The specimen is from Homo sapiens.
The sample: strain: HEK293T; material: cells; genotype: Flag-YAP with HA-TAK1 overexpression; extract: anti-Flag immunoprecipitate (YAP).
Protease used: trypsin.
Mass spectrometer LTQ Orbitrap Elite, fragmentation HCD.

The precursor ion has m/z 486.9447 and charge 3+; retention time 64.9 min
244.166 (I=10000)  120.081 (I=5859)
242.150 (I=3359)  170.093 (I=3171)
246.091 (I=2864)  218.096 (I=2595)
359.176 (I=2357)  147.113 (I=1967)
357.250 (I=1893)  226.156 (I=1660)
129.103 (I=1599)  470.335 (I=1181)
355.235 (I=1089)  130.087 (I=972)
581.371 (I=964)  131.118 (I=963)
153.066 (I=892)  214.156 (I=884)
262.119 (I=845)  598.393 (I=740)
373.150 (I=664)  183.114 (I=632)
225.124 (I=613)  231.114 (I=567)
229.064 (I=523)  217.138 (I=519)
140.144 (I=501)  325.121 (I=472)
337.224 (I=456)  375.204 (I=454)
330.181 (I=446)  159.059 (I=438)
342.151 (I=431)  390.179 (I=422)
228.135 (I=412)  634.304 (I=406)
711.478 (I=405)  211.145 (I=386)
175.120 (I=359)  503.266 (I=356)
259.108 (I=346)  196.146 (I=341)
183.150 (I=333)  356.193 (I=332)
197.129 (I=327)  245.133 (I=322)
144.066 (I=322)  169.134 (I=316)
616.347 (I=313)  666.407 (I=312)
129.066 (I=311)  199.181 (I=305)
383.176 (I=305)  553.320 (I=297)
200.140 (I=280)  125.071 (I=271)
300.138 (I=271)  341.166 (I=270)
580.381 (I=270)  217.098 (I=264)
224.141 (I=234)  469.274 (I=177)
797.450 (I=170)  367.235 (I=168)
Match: NMLQFNLQILPK (99%)
PTMs: none; Molecular formula: C67H111N17O17S; Monoisotopic mass: 1457.8065 Da; Intensity explained: 75%; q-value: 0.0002; Species: Homo sapiens
Explained peaks:
| m/z | ion |
|---|---|
| 120.081 | immonium F |
| 129.103 | y1-H2O+ |
| 130.087 | y1-NH3+ |
| 147.113 | y1+ |
| 183.150 | internal LP-CO |
| 200.140 | internal NL-CO |
| 211.145 | internal LP |
| 214.156 | internal LQ-CO |
| 217.138 | internal ML-CO |
| 218.096 | a2+ |
| 226.156 | y2-H2O+ |
| 228.135 | internal NL |
| 229.064 | b2-NH3+ |
| 242.150 | internal LQ |
| 244.166 | y2+ |
| 245.133 | internal ML |
| 246.091 | b2+ |
| 262.119 | internal FN |
| 341.166 | b3-H2O+ |
| 342.151 | b3-NH3+ |
| 355.235 | internal LQI |
| 356.193 | internal NLQ |
| 357.250 | y3+ |
| 359.176 | b3+ |
| 375.204 | internal FNL |
| 390.179 | internal QFN |
| 470.335 | y4+ |
| 503.266 | internal LQFN |
| 581.371 | y5-NH3+ |
| 598.393 | y5+ |
| 634.304 | b5+ |
| 711.478 | y6+ |